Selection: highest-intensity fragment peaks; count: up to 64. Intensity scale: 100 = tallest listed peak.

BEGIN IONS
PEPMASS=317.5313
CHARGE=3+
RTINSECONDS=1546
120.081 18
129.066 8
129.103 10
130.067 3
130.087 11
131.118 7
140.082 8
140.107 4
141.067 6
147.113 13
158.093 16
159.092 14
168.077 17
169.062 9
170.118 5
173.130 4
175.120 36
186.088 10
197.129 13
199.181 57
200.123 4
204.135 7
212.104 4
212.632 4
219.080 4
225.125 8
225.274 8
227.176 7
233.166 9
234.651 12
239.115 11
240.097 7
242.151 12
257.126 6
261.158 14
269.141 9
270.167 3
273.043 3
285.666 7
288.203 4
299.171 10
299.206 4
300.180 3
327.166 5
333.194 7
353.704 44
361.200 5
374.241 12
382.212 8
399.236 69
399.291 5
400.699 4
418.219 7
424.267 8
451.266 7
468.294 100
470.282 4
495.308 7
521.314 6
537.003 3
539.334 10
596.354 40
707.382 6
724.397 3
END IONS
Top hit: AGLLQPPVR [firm, 98%]
Precursor error: +1.2 ppm | Intensity explained: 29% | Bonds covered: 5 of 8 | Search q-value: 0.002 | Source protein: Cell division cycle and apoptosis regulator protein 1 (CCAR1, Q8IX12) | Location: 276-284 | Protein's organism: Homo sapiens | Precursor neutral mass: 949.572 Da | Order taken from the database: A1-G2, P6-V8
Assigned peaks: 175.120 is y1+ +R, 468.294 is y4+ +PPV, 234.651 is y4++, 596.354 is y5+ +Q, 129.066 is b2+ +AG, 242.151 is b3+ +L, 158.093 is y1-NH3+, 451.266 is y4-NH3+

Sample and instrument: The sample under study is from Homo sapiens. The sample: material: conditioned medium; extract: GFP-trap immunoprecipitation after DTBP cross-linking. enzyme=trypsin. The peptide ions were fragmented by HCD; the mass spectrometer was Q Exactive HF.